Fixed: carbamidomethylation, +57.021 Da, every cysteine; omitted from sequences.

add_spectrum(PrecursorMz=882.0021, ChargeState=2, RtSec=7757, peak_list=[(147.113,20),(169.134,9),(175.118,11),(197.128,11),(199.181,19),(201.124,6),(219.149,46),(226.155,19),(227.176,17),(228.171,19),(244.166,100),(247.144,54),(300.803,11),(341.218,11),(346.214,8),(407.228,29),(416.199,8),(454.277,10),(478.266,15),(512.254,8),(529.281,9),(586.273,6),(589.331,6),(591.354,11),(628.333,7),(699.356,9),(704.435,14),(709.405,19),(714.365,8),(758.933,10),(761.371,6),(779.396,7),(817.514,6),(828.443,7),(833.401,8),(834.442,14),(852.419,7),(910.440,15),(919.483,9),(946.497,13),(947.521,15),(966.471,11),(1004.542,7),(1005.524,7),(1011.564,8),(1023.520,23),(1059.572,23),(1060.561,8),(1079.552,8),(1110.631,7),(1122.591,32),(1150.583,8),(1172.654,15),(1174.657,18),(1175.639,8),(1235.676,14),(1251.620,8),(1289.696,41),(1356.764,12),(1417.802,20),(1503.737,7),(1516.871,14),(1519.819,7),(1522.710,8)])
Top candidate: FVVKDEDLILLAYPK (99%)
Formula: C85H135N17O23
Matched intensity: 58%
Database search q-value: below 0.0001
Precursor neutral mass: 1761.990 Da
Stretches of unproven order: F1-V2, E6-D7
Peak identities: 147.113: y1, 244.166: y2, 407.228: y3, 478.266: y4, 591.354: y5, 704.435: y6, 817.514: y7, 1174.657: y10, 1289.696: y11, 1417.802: y12, 709.405: y12(2+), 1516.871: y13, 758.933: y13(2+), 247.144: b2, 346.214: b3, 589.331: b5, 833.401: b7, 946.497: b8, 1059.572: b9, 1172.654: b10, 1356.764: b12, 1519.819: b13, 226.155: y2-H2O, 219.149: a2, 228.171: int(VK)
Likely co-fragmented peptide: LLGNMIVIMMGHHLGK/2 at m/z 882.48, with 227.176: b2, 454.277: y4, 529.281: b5, 779.396: y7, 910.440: y8, 1023.520: y9, 1122.591: y10, 1235.676: y11

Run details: The sample was sourced from Rattus norvegicus. Experimental condition: strain: Sprague-Dawley; material: liver; treatment: disulfiram; dose: 100 mg/kg body weight; medium: standard diet; time: 12 weeks. The proteins had been digested by trypsin. MS2 spectra: HCD, acquired on Q Exactive.